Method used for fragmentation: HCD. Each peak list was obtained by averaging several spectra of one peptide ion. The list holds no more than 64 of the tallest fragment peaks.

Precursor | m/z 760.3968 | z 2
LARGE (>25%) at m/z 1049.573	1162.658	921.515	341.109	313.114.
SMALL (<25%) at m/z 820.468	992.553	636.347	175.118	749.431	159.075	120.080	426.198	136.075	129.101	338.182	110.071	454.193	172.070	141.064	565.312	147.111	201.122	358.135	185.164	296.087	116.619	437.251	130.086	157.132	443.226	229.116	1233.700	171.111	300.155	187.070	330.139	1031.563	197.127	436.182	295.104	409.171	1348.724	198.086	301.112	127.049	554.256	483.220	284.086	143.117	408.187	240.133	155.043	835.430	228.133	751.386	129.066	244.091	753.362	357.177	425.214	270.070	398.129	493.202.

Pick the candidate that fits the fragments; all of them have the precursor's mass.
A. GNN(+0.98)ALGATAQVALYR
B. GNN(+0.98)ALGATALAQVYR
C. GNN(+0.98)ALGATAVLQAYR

Option B. Matched b and y fragment ions: 12 for A, 15 for B and 12 for C.

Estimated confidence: strong
What each peak is: 175.12 (y1 +R) | 338.18 (y2 +Y) | 437.25 (y3 +V) | 565.31 (y4 +Q) | 636.35 (y5 +A) | 749.43 (y6 +L) | 820.47 (y7 +A) | 921.52 (y8 +T) | 992.55 (y9 +A) | 1049.57 (y10 +G) | 1162.66 (y11 +L) | 1233.70 (y12 +A) | 1348.72 (y13 +N(+0.98)) | 172.07 (b2 +GN) | 358.14 (b4 +N(+0.98)A) | 1031.56 (y10-H2O) | 155.04 (b2-NH3) | 270.07 (b3-NH3) | 341.11 (b4-NH3) | 454.19 (b5-NH3) | 330.14 (a4) | 751.39 (p-H2O++) | 129.07 (GA internal) | 143.12 (LG-CO internal) | 159.08 (N(+0.98)A-CO internal) | 171.11 (LG internal) | 187.07 (N(+0.98)A internal) | 228.13 (QV internal) | 300.16 (N(+0.98)AL internal) | 301.11 (NN(+0.98)A internal) | 357.18 (N(+0.98)ALG internal) | 136.08 (immonium Y)